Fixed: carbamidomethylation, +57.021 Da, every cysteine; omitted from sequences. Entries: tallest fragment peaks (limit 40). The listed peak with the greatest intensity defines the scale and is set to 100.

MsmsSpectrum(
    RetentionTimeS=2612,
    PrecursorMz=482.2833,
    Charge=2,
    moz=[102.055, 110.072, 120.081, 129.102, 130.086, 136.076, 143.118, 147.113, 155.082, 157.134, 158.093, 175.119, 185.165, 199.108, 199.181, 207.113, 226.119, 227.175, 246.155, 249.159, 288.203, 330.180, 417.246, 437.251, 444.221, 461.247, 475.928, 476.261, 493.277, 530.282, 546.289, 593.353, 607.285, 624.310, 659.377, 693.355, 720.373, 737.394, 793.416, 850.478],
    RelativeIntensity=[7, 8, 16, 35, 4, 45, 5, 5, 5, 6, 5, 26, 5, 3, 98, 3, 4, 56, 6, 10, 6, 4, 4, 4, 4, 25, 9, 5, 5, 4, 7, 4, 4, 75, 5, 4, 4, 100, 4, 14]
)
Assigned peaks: y1+ +R = 175.119, y2+ +A = 246.155, y4+ +NT = 461.247, y5+ +Y = 624.310, y6+ +I = 737.394, y7+ +L = 850.478, b2+ +LL = 227.175, y1-NH3+ = 158.093, y3-NH3+ = 330.180, y4-NH3+ = 444.221, y5-NH3+ = 607.285, y6-NH3+ = 720.373, a2+ = 199.181, Imm-Y = 136.076
Suggested sequence: LLIYNTAR
Match confidence: 0.99
Formula: C44H74N12O12
Mass error: -3.0 ppm
Intensity explained: 73%
Cleavages seen: 6 of 7
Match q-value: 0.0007
Protein match: Short/branched chain specific acyl-CoA dehydrogenase, mitochondrial (ACADSB, A0ABI7X857)
Position in protein: 384-391
Observed mass: 962.552 Da
Order not fixed by the main ion series: N5-T6

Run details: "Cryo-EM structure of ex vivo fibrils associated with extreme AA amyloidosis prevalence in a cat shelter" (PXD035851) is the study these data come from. Species of origin: Felis catus. Experimental condition: strain: domestic short hair; material: kidney; health: AA amyloidosis with renal failure; setting: animal shelter. Proteins were proteolysed with trypsin. Recorded with HCD fragmentation (instrument: Q Exactive).